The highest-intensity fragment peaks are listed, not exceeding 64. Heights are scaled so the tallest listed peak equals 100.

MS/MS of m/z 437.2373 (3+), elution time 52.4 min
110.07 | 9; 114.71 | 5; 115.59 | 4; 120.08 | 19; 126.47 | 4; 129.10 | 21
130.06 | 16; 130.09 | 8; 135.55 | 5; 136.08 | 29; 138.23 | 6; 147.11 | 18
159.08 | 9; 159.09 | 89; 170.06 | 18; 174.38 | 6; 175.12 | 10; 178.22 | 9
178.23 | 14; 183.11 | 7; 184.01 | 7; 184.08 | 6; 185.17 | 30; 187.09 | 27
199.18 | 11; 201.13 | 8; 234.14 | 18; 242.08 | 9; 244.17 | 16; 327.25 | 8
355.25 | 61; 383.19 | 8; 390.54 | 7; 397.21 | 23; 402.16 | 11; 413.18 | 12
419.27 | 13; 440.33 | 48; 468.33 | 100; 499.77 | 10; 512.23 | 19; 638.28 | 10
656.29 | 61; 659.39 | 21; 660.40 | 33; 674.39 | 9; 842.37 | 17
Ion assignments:
| m/z | ion |
|---|---|
| 147.11 | y1 |
| 234.14 | y2 |
| 397.21 | y3 |
| 512.23 | y4 |
| 656.29 | y6 |
| 842.37 | y7 |
| 355.25 | b3 |
| 468.33 | b4 |
| 129.10 | y1-H2O |
| 130.09 | y1-NH3 |
| 638.28 | y6-H2O |
| 413.18 | y7-NH3^2 |
| 120.08 | b2-NH3^2 |
| 327.25 | a3 |
| 440.33 | a4 |
| 136.08 | imm Y |
| 159.09 | imm W |
Potential peptides: {"RVVLWGSDYSK": 0.99}
Mods: none; Formula: C60H92N16O17; Calculated monoisotopic mass: 1308.6826 Da; Precursor error: +5.7 ppm; Intensity explained: 62%; Backbone bonds with an ion: 7 of 10; Precursor neutral mass: 1308.690 Da; Residues whose order the peaks leave open: R1-V3, G6-S7

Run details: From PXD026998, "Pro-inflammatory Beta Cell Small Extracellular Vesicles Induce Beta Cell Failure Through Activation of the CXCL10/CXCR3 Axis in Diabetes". In terms of species, the sample is from Mus musculus. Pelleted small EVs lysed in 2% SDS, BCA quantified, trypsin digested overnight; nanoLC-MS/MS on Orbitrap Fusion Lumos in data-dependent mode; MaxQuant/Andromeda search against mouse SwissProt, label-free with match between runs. Conditions of this sample: strain: MIN6; material: small extracellular vesicles from beta cells. Protease used: trypsin. Precursors were fragmented using HCD; instrument: Orbitrap Fusion Lumos.